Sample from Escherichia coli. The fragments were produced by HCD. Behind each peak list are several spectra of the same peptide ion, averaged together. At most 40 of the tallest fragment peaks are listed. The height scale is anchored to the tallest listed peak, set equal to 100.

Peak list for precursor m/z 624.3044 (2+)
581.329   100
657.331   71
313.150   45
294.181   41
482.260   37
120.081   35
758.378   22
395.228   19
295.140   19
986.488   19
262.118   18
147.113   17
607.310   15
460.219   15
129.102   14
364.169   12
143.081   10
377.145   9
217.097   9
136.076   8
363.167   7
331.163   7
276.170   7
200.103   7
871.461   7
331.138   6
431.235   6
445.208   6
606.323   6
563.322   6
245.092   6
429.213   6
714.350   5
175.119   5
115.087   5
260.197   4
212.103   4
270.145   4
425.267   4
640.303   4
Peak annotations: 175.119 y1; 431.235 y3; 657.331 y5; 758.378 y6; 871.461 y7; 986.488 y8; 262.118 b2; 377.145 b3; 640.303 y5-NH3; 245.092 b2-NH3; 120.081 immonium F
Best candidate: FNS(+27.99)LTPEQQR (secure, 99%)
Modifications: formylation on S3 | Formula: C53H82N16O19 | Calculated monoisotopic mass: 1246.5942 Da | Matched intensity: 31% | Cleavages seen: 6 of 9 | Protein match: Autonomous glycyl radical cofactor (grcA, P68066) | Protein's organism: Escherichia coli